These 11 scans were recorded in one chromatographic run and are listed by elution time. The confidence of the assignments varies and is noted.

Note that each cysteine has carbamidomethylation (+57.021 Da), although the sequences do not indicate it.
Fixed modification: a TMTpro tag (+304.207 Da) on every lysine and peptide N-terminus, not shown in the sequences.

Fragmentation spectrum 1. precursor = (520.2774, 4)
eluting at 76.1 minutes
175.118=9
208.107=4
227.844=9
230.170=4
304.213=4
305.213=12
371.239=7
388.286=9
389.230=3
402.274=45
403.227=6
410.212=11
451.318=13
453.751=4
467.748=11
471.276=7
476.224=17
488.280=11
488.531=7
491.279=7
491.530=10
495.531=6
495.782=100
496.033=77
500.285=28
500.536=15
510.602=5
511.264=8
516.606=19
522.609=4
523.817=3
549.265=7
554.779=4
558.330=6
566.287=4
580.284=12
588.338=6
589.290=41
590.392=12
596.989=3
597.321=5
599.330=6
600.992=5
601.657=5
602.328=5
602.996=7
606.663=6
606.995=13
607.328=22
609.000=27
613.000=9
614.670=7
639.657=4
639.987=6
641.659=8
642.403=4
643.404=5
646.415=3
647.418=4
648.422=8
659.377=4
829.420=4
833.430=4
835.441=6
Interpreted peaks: {"304.213": "y2^2", "305.213": "cleaved tag", "402.274": "y4^2", "403.227": "b4^2", "451.318": "y1", "467.748": "b5^2", "495.782": "p-H3PO4^4", "496.033": "p-H3PO4^4 iso1", "511.264": "b6^2", "523.817": "y7-H3PO4^2", "554.779": "b7^2", "558.330": "b2-NH3", "588.338": "y8-H3PO4^2", "589.290": "b8-H3PO4^2", "590.392": "y2-NH3", "659.377": "b3-NH3"}
Best match: RNTEESSS(ph)PVRK [95%]
Formula: C71[13C]14H147N22[15N]4O31P
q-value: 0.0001

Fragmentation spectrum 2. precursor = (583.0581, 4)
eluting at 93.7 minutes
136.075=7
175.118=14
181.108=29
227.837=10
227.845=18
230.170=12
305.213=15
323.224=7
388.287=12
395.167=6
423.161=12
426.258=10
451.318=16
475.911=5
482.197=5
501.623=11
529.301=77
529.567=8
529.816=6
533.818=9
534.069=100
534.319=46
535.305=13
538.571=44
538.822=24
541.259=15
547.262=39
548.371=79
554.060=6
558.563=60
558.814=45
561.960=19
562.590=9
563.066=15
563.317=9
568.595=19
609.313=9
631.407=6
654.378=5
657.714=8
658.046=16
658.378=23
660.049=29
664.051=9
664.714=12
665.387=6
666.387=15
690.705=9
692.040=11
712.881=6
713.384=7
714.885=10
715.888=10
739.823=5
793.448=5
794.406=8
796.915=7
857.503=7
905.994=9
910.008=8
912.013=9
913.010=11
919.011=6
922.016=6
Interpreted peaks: {"305.213": "cleaved tag", "451.318": "y1", "548.371": "y2", "558.563": "p-H3PO4^4", "558.814": "p-H3PO4^4 iso1", "631.407": "y3-H3PO4", "857.503": "y5-H3PO4"}
Best match: QKGES(ph)RPET(ph)PK [90%]
Formula: C76[13C]21H166N20[15N]6O34P2
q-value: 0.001

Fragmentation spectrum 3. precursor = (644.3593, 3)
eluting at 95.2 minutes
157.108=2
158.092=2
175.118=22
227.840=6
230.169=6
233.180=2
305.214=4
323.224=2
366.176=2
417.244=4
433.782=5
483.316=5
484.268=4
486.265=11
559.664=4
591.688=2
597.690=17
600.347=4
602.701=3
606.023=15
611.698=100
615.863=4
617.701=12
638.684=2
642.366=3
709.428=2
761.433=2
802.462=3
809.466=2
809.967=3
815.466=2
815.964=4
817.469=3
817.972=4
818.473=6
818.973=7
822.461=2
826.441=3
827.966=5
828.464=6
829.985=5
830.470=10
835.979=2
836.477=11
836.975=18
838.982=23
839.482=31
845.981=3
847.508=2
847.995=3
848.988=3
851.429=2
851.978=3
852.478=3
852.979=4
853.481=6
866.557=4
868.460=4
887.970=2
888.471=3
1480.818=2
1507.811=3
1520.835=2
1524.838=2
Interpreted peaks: {"157.108": "y1-H2O", "158.092": "y1-NH3", "175.118": "y1", "305.214": "cleaved tag", "417.244": "y3", "433.782": "b2^2", "483.316": "b3^2", "484.268": "y8-H3PO4^2", "486.265": "y4-H3PO4", "611.698": "p-H3PO4^3", "638.684": "p-NH3^3", "642.366": "y5-H3PO4", "829.985": "b9-H3PO4^2", "866.557": "b2", "868.460": "y7-H3PO4"}
Best match: KEVPERS(ph)LER [99%]
Formula: C68[13C]14H142N19[15N]4O27P
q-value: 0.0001

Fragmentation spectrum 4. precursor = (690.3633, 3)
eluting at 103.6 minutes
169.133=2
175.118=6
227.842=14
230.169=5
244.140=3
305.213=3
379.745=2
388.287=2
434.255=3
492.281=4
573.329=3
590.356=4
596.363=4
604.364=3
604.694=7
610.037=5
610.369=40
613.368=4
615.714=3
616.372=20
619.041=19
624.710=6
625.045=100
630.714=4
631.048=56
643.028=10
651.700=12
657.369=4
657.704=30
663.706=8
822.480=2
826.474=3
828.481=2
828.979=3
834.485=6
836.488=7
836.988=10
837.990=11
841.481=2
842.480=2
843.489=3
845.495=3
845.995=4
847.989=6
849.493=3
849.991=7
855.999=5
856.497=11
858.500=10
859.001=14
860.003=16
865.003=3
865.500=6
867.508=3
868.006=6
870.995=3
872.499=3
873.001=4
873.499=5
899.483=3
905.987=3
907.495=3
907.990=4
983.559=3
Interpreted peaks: {"175.118": "y1", "244.140": "y2-H3PO4", "305.213": "cleaved tag", "434.255": "b1", "492.281": "b6-H3PO4^2", "573.329": "b2-NH3", "590.356": "b2", "657.704": "p-H3PO4^3", "983.559": "b6-H3PO4"}
Best match: ERPVQS(ph)LKTS(ph)R [70%] or ERPVQS(ph)LKT(ph)SR [10%] or ERPVQSLKT(ph)S(ph)R [5%]
The site of the modification is ambiguous.

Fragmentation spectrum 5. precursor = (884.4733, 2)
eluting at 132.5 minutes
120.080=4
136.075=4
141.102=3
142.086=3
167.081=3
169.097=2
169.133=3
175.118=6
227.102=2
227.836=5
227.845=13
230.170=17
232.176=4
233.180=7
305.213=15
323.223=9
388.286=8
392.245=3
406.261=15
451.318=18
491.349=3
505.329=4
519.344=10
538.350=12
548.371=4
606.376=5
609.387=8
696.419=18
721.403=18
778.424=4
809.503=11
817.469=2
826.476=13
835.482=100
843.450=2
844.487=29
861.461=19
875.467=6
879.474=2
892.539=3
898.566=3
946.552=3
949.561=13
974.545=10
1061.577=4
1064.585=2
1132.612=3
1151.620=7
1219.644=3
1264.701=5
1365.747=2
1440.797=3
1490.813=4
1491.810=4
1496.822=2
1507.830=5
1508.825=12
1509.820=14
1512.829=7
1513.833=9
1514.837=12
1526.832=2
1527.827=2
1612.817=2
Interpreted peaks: {"305.213": "cleaved tag", "406.261": "b1", "451.318": "y1", "491.349": "a2", "519.344": "b2", "538.350": "y2", "606.376": "b3", "609.387": "y3", "696.419": "y4", "721.403": "b4", "778.424": "b5", "809.503": "y5", "835.482": "p-H3PO4^2", "861.461": "b6-H3PO4", "875.467": "p-H2O^2", "892.539": "y6-H3PO4", "949.561": "y7-H3PO4", "974.545": "b7-H3PO4", "1061.577": "b8-H3PO4", "1064.585": "y8-H3PO4", "1132.612": "b9-H3PO4", "1151.620": "y9-H3PO4", "1219.644": "b10-H3PO4", "1264.701": "y10-H3PO4"}
Best match: TISDGT(ph)ISASK [99%]
Formula: C60[13C]14H129N14[15N]4O28P
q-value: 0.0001

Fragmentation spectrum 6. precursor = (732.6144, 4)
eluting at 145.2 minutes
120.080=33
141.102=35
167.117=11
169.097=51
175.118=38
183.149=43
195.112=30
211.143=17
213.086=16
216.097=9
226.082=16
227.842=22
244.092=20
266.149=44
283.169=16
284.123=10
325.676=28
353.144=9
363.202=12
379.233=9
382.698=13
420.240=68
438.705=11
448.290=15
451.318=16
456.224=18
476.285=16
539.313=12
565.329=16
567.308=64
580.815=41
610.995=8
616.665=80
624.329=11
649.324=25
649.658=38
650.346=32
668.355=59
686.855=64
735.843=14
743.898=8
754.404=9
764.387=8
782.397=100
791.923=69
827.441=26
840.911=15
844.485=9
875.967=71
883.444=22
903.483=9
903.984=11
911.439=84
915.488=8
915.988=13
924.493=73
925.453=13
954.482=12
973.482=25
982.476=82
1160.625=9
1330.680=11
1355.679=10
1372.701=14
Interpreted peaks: {"120.080": "F immonium", "141.102": "internal AP-CO", "167.117": "internal PP-CO", "169.097": "internal AP", "175.118": "y1", "183.149": "internal PL-CO", "195.112": "internal PP", "211.143": "internal PL", "213.086": "internal PD", "216.097": "internal TN", "226.082": "internal NE-H2O", "244.092": "internal NE", "266.149": "internal APP", "283.169": "y4^2", "284.123": "internal PDA", "363.202": "internal PPAP", "379.233": "internal PAPL", "420.240": "b1", "476.285": "internal PPAPL", "539.313": "a2", "565.329": "y4", "567.308": "b2", "580.815": "y11-H3PO4^2", "649.324": "y18^3", "649.658": "y18^3 iso1", "650.346": "b3-H2O", "668.355": "b3", "686.855": "y13-H3PO4^2", "735.843": "y13^2", "754.404": "a4", "764.387": "b4-H2O", "782.397": "b4", "791.923": "y15-H3PO4^2", "827.441": "y16-H3PO4^2", "840.911": "y15^2", "844.485": "y7-H3PO4", "875.967": "y17-H3PO4^2", "883.444": "a5", "911.439": "b5", "924.493": "y18-H3PO4^2", "954.482": "a6", "973.482": "y18^2", "982.476": "b6", "1160.625": "y11-H3PO4", "1372.701": "y13-H3PO4"}
Best match: DFTNEAPPAPLPDASASPLS(ph)PHRR [60%] or DFTNEAPPAPLPDASAS(ph)PLSPHRR [25%] or DFTNEAPPAPLPDAS(ph)ASPLSPHRR [10%]
The site of the modification is ambiguous.

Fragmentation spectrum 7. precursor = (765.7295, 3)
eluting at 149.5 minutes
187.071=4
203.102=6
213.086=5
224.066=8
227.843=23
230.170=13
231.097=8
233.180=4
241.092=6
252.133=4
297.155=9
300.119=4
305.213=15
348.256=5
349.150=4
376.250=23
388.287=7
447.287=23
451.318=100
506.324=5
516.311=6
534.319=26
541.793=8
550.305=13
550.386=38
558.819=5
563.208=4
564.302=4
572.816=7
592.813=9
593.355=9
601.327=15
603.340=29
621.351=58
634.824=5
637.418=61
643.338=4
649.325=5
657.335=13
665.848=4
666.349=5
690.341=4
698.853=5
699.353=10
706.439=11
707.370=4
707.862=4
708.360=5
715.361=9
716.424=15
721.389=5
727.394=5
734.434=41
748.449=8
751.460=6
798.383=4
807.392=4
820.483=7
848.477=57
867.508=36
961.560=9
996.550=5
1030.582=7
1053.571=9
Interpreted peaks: {"187.071": "internal GE", "203.102": "internal ET-CO", "213.086": "internal ET-H2O", "231.097": "internal ET", "305.213": "cleaved tag", "348.256": "a1", "376.250": "b1", "447.287": "b2", "451.318": "y1", "506.324": "a3", "516.311": "b3-H2O", "534.319": "b3", "550.386": "y2", "593.355": "a4", "603.340": "b4-H2O", "621.351": "b4", "637.418": "y3", "706.439": "a5", "716.424": "b5-H2O", "734.434": "b5", "748.449": "y4-H2O", "820.483": "a6", "848.477": "b6", "867.508": "y5", "961.560": "b7", "996.550": "y6", "1030.582": "b8-H3PO4", "1053.571": "y7"}
Best match: AASSLNLS(ph)NGETESVK [99%]
Formula: C81[13C]14H162N21[15N]4O37P
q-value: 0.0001

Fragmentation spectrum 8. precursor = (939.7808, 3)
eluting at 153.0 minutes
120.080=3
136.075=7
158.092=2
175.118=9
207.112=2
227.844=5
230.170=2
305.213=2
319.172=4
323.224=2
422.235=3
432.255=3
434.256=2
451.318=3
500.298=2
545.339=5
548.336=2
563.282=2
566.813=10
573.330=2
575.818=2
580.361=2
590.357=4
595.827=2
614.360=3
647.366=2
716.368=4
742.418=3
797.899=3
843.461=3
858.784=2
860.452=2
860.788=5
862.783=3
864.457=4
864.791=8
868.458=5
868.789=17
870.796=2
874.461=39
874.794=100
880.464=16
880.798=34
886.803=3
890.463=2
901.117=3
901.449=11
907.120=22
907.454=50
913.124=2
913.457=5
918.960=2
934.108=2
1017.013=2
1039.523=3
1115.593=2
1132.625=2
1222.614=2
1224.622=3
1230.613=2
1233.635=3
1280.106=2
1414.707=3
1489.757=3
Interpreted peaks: {"120.080": "F immonium", "136.075": "Y immonium", "158.092": "y1-NH3", "175.118": "y1", "305.213": "cleaved tag", "319.172": "y3", "422.235": "b5-H3PO4^2", "432.255": "y4", "434.256": "b1", "545.339": "y5", "563.282": "b7^2", "566.813": "y10-H3PO4^2", "573.330": "b2-NH3", "590.357": "b2", "595.827": "b8-H3PO4^2", "614.360": "y6-H3PO4", "716.368": "y13-H3PO4^2", "742.418": "y7-H3PO4", "797.899": "y14-H3PO4^2", "843.461": "b5-H3PO4", "907.120": "p-H3PO4^3", "907.454": "p-H3PO4^3 iso1", "934.108": "p-NH3^3", "1132.625": "y10-H3PO4", "1489.757": "b11-H3PO4"}
Best match: ERPSS(ph)AIYPSDSFRQS(ph)LLGSR [50%] or ERPS(ph)SAIYPSDSFRQS(ph)LLGSR [40%]
The site of the modification is ambiguous.

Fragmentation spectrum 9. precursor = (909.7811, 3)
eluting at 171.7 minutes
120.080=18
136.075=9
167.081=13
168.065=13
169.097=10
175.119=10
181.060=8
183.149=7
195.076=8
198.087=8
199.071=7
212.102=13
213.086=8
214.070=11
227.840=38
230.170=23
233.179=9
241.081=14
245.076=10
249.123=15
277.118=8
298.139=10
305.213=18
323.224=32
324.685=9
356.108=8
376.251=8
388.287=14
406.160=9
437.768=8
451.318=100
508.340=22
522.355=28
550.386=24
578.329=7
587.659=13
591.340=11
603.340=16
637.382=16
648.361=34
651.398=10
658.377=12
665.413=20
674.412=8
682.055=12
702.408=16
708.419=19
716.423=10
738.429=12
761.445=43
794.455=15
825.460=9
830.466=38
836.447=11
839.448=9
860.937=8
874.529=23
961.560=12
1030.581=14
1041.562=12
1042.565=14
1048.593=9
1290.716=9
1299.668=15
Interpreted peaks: {"305.213": "cleaved tag", "376.251": "b1", "451.318": "y1", "522.355": "y2", "591.340": "b3", "648.361": "b4", "651.398": "y3", "738.429": "y4", "761.445": "b5", "825.460": "y5", "874.529": "b6", "961.560": "b7", "1030.581": "b8-H2O", "1048.593": "b8", "1290.716": "b10"}
Best match: ASQGLLSSIENSES(ph)DSSEAK [60%] or ASQGLLSSIENS(ph)ESDSSEAK [35%]
The site of the modification is ambiguous.

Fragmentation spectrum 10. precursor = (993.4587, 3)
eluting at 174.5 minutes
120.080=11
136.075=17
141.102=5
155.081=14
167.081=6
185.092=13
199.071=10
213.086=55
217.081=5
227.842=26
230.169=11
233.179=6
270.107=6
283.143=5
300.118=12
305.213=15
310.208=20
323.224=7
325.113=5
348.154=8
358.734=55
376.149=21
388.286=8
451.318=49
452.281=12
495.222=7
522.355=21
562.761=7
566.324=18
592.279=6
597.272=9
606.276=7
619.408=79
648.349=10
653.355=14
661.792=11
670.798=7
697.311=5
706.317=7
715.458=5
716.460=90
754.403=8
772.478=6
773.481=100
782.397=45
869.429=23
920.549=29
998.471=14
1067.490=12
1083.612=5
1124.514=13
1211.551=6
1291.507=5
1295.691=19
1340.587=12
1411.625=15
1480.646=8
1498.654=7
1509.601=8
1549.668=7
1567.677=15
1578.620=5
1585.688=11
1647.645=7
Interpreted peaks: {"120.080": "F immonium", "136.075": "Y immonium", "155.081": "internal GP", "167.081": "internal SP-H2O", "185.092": "internal SP", "199.071": "internal SE-H2O", "213.086": "internal PD", "217.081": "internal SE", "300.118": "internal SPD", "305.213": "cleaved tag", "310.208": "y3^2", "358.734": "y4^2", "376.149": "internal PDY", "451.318": "y1", "452.281": "b1", "522.355": "y2", "566.324": "b2", "619.408": "y3", "648.349": "y9^2", "653.355": "b3", "716.460": "y4", "754.403": "a4", "773.481": "y5", "782.397": "b4", "869.429": "b5", "920.549": "y6", "998.471": "b6", "1067.490": "b7-H3PO4", "1083.612": "y7", "1124.514": "b8-H3PO4", "1211.551": "b9-H3PO4", "1291.507": "b9-H2O", "1295.691": "y9", "1340.587": "b10-H3PO4", "1411.625": "b11-H3PO4", "1498.654": "b12-H3PO4", "1509.601": "b11", "1578.620": "b12-H2O", "1585.688": "b13-H3PO4"}
Best match: FNSESES(ph)GSEASSPDYFGPPAK [98%]
Formula: C115[13C]14H191N26[15N]4O48P
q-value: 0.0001

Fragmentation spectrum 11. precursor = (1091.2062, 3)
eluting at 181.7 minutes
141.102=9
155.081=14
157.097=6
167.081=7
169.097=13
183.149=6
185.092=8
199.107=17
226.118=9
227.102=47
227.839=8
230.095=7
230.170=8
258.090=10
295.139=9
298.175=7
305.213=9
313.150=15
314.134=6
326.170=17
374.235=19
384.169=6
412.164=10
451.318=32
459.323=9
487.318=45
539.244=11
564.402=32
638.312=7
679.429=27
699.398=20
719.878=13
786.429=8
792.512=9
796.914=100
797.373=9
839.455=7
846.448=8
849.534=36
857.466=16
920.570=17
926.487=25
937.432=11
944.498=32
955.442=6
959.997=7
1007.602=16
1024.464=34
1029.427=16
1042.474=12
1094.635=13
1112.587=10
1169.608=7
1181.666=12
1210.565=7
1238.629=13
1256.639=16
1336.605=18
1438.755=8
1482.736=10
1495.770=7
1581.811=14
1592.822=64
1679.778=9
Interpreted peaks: {"141.102": "internal PA-CO", "155.081": "internal PG", "157.097": "internal SP-CO", "167.081": "internal SP-H2O", "169.097": "internal PA", "185.092": "internal SP", "199.107": "internal PE-CO", "226.118": "internal PAG", "227.102": "internal PE", "230.095": "internal PC-CO", "258.090": "internal PC", "305.213": "cleaved tag", "313.150": "internal SPAG", "314.134": "internal SPE", "326.170": "internal LPD", "412.164": "internal PGPC", "451.318": "y1", "487.318": "b2-H3PO4", "539.244": "internal PAGSPE", "564.402": "y2", "679.429": "y3", "699.398": "b4-H3PO4", "719.878": "y11^2", "786.429": "b5-H3PO4", "792.512": "y4", "796.914": "y13^2", "797.373": "b4", "846.448": "y14^2", "849.534": "y5", "857.466": "b6-H3PO4", "920.570": "y6", "937.432": "b6-H2O", "944.498": "b7-H3PO4", "955.442": "b6", "1007.602": "y7", "1024.464": "b7-H2O", "1042.474": "b7", "1094.635": "y8", "1112.587": "b9-H3PO4", "1169.608": "b10-H3PO4", "1181.666": "y9", "1210.565": "b9", "1256.639": "b11-H3PO4", "1336.605": "b11-H2O", "1438.755": "y11", "1482.736": "b13-H3PO4", "1495.770": "y12", "1581.811": "b14-H3PO4", "1592.822": "y13", "1679.778": "b14"}
Best match: S(ph)LPDSASPAGSPEVPGPCSSSAGLDLK [99%]
Formula: C124[13C]14H226N31[15N]4O51PS

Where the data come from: Sample source (organism): Homo sapiens. The sample: method: TMTpro 18-plex, Orbitrap HCD MS2. For digestion, trypsin was used. The peptide ions were fragmented by HCD.